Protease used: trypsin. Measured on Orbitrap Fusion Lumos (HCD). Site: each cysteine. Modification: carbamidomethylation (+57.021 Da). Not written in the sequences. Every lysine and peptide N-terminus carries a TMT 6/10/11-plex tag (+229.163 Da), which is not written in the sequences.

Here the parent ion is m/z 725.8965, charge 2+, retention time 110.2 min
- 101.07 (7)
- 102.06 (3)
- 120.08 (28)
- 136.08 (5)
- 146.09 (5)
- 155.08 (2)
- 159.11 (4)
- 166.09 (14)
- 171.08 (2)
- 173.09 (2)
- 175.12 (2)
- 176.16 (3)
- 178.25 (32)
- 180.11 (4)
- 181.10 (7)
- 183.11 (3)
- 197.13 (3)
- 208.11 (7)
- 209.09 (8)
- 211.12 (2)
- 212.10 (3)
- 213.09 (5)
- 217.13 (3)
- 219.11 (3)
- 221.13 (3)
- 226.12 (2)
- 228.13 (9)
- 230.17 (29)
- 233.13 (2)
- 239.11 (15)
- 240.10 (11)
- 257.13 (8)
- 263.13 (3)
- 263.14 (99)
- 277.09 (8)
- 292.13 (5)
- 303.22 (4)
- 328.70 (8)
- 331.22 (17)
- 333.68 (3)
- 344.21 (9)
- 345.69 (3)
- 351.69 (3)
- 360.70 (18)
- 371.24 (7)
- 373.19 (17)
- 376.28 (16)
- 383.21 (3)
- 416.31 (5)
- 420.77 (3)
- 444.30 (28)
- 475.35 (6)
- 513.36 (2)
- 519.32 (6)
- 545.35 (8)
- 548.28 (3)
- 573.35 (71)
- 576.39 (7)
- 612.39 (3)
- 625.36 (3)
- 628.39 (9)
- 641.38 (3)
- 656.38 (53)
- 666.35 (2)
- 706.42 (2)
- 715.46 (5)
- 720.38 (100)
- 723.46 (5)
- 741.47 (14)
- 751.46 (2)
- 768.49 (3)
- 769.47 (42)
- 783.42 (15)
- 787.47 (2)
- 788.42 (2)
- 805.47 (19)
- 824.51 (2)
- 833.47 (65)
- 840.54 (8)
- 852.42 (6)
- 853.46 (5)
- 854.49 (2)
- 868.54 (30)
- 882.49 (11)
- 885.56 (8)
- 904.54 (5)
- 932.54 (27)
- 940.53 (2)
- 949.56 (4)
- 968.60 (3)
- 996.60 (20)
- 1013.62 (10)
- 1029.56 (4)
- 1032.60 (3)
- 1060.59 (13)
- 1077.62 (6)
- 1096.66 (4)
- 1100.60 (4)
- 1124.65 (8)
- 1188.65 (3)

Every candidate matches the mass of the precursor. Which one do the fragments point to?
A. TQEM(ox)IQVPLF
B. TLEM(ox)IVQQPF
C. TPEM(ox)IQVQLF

Pick B, TLEM(ox)IVQQPF.

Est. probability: 99%
What each peak is:
166.09,y1
263.14,y2
331.22,b1
444.30,b2
573.35,b3
720.38,b4
833.47,b5
932.54,b6
1060.59,b7
1188.65,b8
373.19,y3-H2O
656.38,b4-CH4SO
769.47,b5-CH4SO
868.54,b6-CH4SO
996.60,b7-CH4SO
1124.65,b8-CH4SO
303.22,a1
416.31,a2
545.35,a3
805.47,a5
904.54,a6
1032.60,a7
226.12,QP internal
228.13,VQ internal
257.13,QQ internal
277.09,EM(ox) internal
101.07,Q immonium
102.06,E immonium
120.08,F immonium
230.17,cleaved tag